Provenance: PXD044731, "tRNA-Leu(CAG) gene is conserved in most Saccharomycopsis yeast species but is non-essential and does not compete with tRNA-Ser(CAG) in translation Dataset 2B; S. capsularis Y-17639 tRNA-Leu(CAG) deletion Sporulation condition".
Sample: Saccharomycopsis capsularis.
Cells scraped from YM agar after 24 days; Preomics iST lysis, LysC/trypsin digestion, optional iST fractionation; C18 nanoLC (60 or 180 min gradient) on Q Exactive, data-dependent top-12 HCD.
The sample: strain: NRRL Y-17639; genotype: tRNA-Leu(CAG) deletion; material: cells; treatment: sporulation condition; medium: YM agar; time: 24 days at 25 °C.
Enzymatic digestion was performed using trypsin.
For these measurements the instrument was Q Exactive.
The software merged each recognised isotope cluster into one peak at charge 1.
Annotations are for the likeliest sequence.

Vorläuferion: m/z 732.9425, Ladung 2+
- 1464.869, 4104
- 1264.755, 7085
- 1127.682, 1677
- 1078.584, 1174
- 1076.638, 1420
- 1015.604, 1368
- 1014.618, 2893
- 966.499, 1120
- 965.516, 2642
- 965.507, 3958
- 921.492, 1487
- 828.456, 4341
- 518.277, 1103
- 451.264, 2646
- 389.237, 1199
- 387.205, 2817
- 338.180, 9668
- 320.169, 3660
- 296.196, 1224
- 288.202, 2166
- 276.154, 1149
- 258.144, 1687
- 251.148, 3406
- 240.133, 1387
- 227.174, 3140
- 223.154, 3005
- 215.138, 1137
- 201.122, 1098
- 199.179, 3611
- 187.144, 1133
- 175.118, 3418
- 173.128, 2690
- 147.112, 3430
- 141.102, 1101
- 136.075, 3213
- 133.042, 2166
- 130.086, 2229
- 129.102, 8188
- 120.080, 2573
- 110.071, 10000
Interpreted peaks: 110.071 -> immonium H | 338.180 -> b3+ | 129.102 -> y1-H2O+ | 1264.755 -> y10+ | 1464.869 -> prec+ | 320.169 -> b3-H2O+ | 199.179 -> IL-CO internal | 147.112 -> y1+ | 251.148 -> IH internal | 227.174 -> IL internal | 223.154 -> IH-CO internal | 1014.618 -> y8+ | 173.128 -> a2+ | 451.264 -> b4+ | 130.086 -> y1-NH3+ | 258.144 -> y2-H2O+ | 1076.638 -> b9+ | 389.237 -> y3+ | 276.154 -> y2+ | 518.277 -> y4+ | 201.122 -> b2+
Best match: SIHILK[Carbamidomethyl]VVELEK (confidence 70%)
Precursor neutral mass: 1463.870 Da